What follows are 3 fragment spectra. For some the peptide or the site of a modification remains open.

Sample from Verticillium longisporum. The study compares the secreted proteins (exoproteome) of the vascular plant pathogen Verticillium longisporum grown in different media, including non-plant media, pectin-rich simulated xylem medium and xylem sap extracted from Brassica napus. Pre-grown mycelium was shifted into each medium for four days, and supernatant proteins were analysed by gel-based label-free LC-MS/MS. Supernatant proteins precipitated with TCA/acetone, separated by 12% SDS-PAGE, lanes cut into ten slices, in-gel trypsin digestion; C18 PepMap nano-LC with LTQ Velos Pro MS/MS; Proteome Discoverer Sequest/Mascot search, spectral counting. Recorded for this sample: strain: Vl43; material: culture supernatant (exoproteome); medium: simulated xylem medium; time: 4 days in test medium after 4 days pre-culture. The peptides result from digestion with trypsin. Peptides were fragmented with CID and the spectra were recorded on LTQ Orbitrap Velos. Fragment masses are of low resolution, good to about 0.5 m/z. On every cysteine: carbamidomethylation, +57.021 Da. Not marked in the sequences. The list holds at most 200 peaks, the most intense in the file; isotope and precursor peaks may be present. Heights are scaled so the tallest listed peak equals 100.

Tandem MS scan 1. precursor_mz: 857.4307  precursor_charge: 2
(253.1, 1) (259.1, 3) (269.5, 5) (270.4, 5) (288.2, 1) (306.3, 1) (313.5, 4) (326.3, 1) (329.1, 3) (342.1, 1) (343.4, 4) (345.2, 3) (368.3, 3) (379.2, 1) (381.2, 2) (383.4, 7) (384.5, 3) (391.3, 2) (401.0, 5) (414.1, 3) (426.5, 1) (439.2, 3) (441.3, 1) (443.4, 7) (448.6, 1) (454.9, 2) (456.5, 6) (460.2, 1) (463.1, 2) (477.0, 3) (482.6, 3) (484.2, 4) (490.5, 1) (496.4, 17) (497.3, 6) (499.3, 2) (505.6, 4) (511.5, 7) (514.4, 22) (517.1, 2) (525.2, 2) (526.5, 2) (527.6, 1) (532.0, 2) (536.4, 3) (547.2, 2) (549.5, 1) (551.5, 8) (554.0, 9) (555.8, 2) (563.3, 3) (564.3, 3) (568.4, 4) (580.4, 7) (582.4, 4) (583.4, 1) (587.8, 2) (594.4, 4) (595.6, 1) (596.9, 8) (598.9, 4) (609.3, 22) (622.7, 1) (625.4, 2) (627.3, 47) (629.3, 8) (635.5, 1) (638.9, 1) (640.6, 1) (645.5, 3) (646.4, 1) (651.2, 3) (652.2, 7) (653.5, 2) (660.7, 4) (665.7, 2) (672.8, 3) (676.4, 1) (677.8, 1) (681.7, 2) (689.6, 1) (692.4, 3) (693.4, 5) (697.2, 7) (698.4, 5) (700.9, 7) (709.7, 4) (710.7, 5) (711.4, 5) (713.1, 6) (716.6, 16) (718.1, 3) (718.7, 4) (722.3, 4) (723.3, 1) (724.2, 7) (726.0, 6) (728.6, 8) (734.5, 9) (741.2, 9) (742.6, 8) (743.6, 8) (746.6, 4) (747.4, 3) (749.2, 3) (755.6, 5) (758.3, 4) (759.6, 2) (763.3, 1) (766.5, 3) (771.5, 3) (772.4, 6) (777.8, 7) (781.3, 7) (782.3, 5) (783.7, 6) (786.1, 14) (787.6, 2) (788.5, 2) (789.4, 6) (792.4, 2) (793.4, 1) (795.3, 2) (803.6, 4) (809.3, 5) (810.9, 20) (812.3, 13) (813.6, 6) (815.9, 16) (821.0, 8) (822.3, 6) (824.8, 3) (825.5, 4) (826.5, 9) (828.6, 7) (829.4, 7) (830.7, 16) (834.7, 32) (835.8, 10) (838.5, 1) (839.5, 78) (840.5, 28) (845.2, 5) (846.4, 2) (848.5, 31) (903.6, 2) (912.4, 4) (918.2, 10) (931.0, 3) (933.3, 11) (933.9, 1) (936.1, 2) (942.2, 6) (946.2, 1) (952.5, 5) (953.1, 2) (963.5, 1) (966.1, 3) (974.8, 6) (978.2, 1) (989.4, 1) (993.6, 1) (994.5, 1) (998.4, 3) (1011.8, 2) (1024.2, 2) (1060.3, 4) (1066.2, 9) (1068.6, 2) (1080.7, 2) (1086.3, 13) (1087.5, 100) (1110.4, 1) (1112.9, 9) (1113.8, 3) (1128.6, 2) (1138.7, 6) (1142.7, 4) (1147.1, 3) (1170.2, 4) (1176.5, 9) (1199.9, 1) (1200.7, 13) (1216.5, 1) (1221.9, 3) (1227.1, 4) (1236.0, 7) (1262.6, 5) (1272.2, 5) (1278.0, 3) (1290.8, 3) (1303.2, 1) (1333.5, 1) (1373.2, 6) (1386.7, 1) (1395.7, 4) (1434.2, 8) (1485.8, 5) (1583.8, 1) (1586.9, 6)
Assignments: y3 +EN[Deamidated]K at 391.3, y8 at 933.3, y10 +PG at 1087.5, y11 +L at 1200.7, y14 +ITA at 1485.8, b5 at 514.4, b6 +L at 627.3, y14-H2O++ at 734.5, b5-H2O at 496.4, b6-H2O at 609.3, parent-H2O++ at 848.5, b5-H2O isotope at 497.3
Call: DIITALPGNADEIEN[Deamidated]K
How sure: 35%
Runners-up: DIITALPGN[Deamidated]ADEIENK, 20%; something unlisted, 45%
The doubt is over which residue is modified.

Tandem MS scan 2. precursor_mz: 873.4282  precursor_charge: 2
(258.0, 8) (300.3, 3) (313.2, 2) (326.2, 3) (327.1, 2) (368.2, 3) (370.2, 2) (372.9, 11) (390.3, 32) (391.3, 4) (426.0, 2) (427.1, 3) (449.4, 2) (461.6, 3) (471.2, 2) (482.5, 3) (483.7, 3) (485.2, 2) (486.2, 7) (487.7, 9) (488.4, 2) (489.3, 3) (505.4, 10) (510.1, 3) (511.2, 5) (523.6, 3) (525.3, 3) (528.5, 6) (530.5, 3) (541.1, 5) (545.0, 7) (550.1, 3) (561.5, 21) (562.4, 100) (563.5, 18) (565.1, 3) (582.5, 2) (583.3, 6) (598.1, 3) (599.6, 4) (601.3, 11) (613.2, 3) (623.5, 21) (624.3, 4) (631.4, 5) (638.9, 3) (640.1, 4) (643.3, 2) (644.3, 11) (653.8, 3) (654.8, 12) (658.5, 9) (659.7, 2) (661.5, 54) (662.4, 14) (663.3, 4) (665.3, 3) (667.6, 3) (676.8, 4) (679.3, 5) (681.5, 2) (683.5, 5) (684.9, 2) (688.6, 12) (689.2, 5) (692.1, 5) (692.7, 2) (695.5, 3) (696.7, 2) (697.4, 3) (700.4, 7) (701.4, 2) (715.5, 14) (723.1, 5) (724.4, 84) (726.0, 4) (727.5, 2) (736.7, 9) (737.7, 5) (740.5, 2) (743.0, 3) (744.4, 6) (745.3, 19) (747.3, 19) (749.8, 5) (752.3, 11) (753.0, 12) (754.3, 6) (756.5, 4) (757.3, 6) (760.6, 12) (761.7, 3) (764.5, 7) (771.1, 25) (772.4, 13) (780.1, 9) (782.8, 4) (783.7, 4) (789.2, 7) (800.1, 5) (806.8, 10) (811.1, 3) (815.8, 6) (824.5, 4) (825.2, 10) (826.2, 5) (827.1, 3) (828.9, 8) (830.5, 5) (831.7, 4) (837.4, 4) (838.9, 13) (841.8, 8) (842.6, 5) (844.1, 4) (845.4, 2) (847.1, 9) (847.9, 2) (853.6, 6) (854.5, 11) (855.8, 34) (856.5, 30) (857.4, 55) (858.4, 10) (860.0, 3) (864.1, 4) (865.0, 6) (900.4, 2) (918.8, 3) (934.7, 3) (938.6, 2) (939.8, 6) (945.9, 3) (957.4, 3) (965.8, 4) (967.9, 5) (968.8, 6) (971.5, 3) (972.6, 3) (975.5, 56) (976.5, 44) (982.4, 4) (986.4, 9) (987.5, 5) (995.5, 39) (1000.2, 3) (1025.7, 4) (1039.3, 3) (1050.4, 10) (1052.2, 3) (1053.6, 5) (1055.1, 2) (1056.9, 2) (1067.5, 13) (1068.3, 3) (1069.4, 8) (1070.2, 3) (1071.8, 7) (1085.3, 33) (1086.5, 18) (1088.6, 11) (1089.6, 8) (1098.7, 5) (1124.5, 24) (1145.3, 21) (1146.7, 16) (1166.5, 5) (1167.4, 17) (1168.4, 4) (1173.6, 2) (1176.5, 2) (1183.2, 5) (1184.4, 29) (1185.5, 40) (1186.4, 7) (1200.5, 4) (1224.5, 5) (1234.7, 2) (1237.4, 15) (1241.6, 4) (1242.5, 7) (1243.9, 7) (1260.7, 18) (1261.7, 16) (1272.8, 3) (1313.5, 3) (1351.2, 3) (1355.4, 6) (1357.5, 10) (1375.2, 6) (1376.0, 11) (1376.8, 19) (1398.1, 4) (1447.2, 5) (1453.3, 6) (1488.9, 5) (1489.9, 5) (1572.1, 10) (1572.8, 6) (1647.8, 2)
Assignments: y3 +NTR at 390.3, y4 +D at 505.4, y5 +G at 562.4, y6 +V at 661.5, y7 +V at 760.6, y9 +TN at 975.5, y10 +I at 1088.6, y12 +N[Deamidated]G at 1260.7, y13++ +D at 688.6, y14 +I at 1488.9, b4 at 486.2, b5 +N[Deamidated] at 601.3, b6 +G at 658.5, b9 +ITN at 986.4, b10 +V at 1085.3, b12 +VG at 1241.6, y6-NH3 at 644.3, b5-H2O at 583.3, b7-NH3 at 754.3, b8-H2O at 854.5, b10-H2O at 1067.5, y3 isotope at 391.3, y5 isotope at 563.5, y6 isotope at 662.4, y7 isotope at 761.7, y9 isotope at 976.5, b9 isotope at 987.5, b10 isotope at 1086.5, y10 isotope at 1089.6, y12 isotope at 1261.7, y14 isotope at 1489.9
Call: AWIDN[Deamidated]GITNVVGDNTR
How sure: 98%
Theoretical neutral mass: 1744.8380 Da
Backbone bonds with an ion: 11 of 15
Order not fixed by the main ion series: A1-W2, T8-N9, N14-R16

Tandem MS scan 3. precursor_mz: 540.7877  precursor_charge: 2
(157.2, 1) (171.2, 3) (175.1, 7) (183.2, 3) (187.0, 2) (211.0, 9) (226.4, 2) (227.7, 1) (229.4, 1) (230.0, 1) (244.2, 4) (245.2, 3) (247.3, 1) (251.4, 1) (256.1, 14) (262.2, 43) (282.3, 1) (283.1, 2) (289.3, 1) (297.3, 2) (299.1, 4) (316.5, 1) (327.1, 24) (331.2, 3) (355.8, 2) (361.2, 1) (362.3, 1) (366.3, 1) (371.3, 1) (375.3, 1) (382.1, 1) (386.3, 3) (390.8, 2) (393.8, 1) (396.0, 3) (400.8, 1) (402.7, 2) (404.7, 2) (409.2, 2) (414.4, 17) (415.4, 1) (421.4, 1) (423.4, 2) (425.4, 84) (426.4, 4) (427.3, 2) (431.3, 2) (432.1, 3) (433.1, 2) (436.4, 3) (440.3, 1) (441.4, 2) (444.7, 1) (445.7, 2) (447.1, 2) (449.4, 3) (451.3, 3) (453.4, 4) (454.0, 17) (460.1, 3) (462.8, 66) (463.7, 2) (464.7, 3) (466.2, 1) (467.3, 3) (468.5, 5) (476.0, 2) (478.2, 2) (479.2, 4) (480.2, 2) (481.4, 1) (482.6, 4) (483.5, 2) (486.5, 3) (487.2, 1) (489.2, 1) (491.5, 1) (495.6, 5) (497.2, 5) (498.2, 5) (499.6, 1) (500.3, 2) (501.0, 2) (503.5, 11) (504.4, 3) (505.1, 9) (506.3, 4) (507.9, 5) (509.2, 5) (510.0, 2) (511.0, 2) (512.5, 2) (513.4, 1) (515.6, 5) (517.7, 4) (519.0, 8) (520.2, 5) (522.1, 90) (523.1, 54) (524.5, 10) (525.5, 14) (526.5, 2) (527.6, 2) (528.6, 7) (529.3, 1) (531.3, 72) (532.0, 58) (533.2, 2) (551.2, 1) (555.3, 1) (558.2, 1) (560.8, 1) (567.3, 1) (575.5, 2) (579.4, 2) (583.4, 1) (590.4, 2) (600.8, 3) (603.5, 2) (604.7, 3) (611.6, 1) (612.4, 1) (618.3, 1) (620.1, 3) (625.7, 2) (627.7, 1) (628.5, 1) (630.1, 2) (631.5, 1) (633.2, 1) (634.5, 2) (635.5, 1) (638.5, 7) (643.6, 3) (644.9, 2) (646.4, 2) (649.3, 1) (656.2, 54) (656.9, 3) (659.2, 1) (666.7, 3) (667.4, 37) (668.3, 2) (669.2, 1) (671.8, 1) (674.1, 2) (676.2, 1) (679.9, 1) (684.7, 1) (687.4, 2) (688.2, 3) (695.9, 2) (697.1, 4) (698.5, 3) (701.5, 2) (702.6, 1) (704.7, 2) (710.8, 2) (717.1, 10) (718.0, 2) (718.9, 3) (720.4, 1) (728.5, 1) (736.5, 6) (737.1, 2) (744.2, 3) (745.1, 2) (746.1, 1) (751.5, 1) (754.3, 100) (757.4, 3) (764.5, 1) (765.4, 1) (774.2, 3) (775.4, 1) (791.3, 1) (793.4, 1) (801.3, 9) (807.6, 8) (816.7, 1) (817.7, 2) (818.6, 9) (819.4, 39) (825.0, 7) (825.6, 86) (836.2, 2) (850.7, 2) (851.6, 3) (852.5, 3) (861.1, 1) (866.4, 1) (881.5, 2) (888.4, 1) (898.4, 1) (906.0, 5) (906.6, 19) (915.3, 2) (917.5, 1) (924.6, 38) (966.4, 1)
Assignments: y1 +R at 175.1, y2 +S at 262.2, y3 +Y at 425.4, y5 +Q[Deamidated]L at 667.4, y6 +S at 754.3, y7 +A at 825.6, y8 +V at 924.6, y8++ at 462.8, b3 +GVV at 256.1, b4 +A at 327.1, b5 +S at 414.4, b7 +Q[Deamidated]L at 656.2, b8 +Y at 819.4, b9 +S at 906.6, y2-H2O at 244.2, y6-H2O at 736.5, y9-H2O++ at 503.5, b7-H2O at 638.5, b8-H2O at 801.3, parent-H2O++ at 532.0, b5 isotope at 415.4, y3 isotope at 426.4, y5 isotope at 668.3
Call: GVVASQ[Deamidated]LYSR
How sure: 98%
Theoretical neutral mass: 1079.5611 Da
Backbone bonds with an ion: 7 of 9
Order not fixed by the main ion series: G1-V2, Q6-L7